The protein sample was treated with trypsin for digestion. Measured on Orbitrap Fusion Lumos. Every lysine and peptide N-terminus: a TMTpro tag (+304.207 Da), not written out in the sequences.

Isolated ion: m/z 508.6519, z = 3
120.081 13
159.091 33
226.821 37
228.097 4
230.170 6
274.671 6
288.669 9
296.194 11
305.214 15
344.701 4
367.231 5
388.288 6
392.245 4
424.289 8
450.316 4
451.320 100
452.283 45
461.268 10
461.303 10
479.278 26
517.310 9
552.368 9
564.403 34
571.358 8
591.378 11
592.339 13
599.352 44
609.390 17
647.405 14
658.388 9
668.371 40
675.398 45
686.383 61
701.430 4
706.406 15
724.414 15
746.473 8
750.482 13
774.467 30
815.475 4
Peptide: SSPVVWLK
Assignment confidence: 0.99
Modifications: only the fixed ones
Calculated monoisotopic mass: 1522.9368 Da
Precursor mass error: -1.9 ppm
Explained intensity: 46%
Cleavages seen: 6 of 7
Measured neutral mass: 1522.934 Da
Residues the ladder does not order: P3-V4
Peak identities:
159.091	imm. W
296.194	internal PVV
305.214	whole tag
367.231	y_3-NH3^2+
392.245	b_1
451.320	y_1
461.268	b_2-H2O
479.278	b_2
564.403	y_2
647.405	a_4
675.398	b_4
746.473	a_5
750.482	y_3
774.467	b_5